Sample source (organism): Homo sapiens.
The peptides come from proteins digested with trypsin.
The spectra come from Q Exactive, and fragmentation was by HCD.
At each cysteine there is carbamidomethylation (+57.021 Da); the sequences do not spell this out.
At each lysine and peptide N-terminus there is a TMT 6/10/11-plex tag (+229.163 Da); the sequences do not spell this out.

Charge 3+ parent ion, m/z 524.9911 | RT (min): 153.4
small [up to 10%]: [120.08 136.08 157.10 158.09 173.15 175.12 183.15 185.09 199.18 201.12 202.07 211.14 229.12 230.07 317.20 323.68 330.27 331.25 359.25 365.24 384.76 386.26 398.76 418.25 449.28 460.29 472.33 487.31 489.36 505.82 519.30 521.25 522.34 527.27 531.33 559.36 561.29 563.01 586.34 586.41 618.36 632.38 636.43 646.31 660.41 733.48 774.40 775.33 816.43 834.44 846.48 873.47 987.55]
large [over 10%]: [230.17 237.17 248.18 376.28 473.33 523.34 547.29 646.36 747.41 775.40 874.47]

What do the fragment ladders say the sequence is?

The precursor ion at m/z 524.9911 carries charge 3+, so its neutral mass is 1571.951 Da.

y series | from C-terminus | start H2O + H+ (19.018):
y1 376.28: +357.26 = K(+229.16)
y2 473.33: +97.05 = P
y3 586.41: +113.08 = L/I
Difference between MH+ and the last y ion: 986.55 = a gap of unknown composition

b series, read from the N-terminus, beginning at a proton (1.007):
b1 317.20: +316.19 = S with the terminal +229.16
b2 418.25: +101.05 = T
b3 547.29: +129.04 = E
b4 646.36: +99.07 = V
b5 775.40: +129.04 = E
b6 874.47: +99.07 = V
b7 987.55: +113.08 = L/I
Interval from the last b ion to the full peptide (MH+ less H2O): 567.40 = a gap of unknown composition

Answer: the peptide is STEVEVLLPK, with calculated mass 1571.954 Da. These steps cannot tell L from I.

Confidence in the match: 0.99
Peak labels: y2 = 473.33 | b5 = 775.40 | y1 = 376.28 | b6 = 874.47 | tag ion = 230.17 | b4 = 646.36 | b3 = 547.29 | a5 = 747.41 | y2++ = 237.17 | internal LP-CO = 183.15 | b7 = 987.55 | y3 = 586.41 | b2 = 418.25 | a6 = 846.48 | b1 = 317.20 | a4 = 618.36 | a3 = 519.30 | internal EV-CO = 201.12 | internal EV = 229.12 | internal LP = 211.14 | y1-NH3 = 359.25